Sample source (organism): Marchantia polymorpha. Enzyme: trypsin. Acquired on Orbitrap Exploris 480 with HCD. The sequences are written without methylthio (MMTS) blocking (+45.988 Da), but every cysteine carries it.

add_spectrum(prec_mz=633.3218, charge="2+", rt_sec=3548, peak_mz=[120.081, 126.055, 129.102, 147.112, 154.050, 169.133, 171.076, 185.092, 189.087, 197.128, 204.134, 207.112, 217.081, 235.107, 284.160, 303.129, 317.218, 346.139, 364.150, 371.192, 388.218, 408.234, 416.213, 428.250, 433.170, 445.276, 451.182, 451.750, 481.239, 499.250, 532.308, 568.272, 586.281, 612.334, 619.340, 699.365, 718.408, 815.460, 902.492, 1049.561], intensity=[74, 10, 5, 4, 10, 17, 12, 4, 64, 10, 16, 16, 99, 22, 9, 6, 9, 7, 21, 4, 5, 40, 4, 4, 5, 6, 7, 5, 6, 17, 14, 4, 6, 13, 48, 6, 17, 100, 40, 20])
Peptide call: SEFSPVSSQIGK - firm
PTMs: none; Calculated monoisotopic mass: 1264.6299 Da; Error: -0.7 ppm; Intensity explained: 92%; Bonds covered: 10 of 11; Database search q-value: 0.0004; Measured neutral mass: 1264.629 Da; Specificity: one end was not made by the enzyme; Order not shown by the fragments: S1-E2
Interpreted peaks: 120.08 = immonium F; 129.10 = y(1)-H2O; 147.11 = y(1); 169.13 = int. PV-CO; 185.09 = int. SP; 189.09 = a(2); 197.13 = int. PV; 204.13 = y(2); 207.11 = int. FS-CO; 217.08 = b(2); 235.11 = int. FS; 284.16 = int. SPV; 303.13 = int. SSQ; 317.22 = y(3); 346.14 = b(3)-H2O; 364.15 = b(3); 371.19 = int. SPVS; 408.23 = y(8)(2+); 416.21 = int. SSQI; 428.25 = y(4)-NH3; 433.17 = b(4)-H2O; 445.28 = y(4); 451.18 = b(4); 451.75 = y(9)(2+); 499.25 = int. PVSSQ; 532.31 = y(5); 612.33 = int. PVSSQI; 619.34 = y(6); 718.41 = y(7); 815.46 = y(8); 902.49 = y(9); 1049.56 = y(10)